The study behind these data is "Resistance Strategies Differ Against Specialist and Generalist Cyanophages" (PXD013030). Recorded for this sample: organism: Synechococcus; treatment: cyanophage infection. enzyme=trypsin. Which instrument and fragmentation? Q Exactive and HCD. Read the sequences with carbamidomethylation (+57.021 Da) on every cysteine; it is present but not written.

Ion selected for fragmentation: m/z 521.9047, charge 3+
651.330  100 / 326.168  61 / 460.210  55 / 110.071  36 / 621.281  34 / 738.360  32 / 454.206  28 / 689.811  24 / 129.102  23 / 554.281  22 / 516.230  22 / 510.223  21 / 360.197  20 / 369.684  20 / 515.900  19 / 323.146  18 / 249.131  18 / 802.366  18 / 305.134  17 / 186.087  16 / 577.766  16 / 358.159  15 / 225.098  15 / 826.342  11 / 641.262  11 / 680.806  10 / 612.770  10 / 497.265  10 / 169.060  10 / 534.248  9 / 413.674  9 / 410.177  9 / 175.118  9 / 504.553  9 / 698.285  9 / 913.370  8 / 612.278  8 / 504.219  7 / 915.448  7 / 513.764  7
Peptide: GQHSSGSGQSPGHGQR (confidence 0.99)
Formula: C60H94N26O24
Calculated mass: 1562.6934 Da
Intensity explained: 82%
Backbone bonds with an ion: 12 of 15
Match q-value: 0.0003
Order not fixed by the main ion series: G1-Q2, G6-S7, G14-Q15
Fragment annotation:
- H immonium, 110.071
- b2-NH3, 169.060
- y1, 175.118
- b2, 186.087
- internal HS, 225.098
- y4 2+, 249.131
- b3-H2O, 305.134
- b3, 323.146
- y6 2+, 326.168
- y3, 360.197
- y7 2+, 369.684
- b4, 410.177
- b9 2+, 413.674
- y14 3+, 460.210
- precursor-H2O 3+, 515.900
- precursor-NH3 3+, 516.230
- y11 2+, 534.248
- y5, 554.281
- y12 2+, 577.766
- y13-H2O 2+, 612.278
- y13-NH3 2+, 612.770
- y13 2+, 621.281
- b7, 641.262
- y6, 651.330
- y14-H2O 2+, 680.806
- y14 2+, 689.811
- b8, 698.285
- y7, 738.360
- b9, 826.342
- b10, 913.370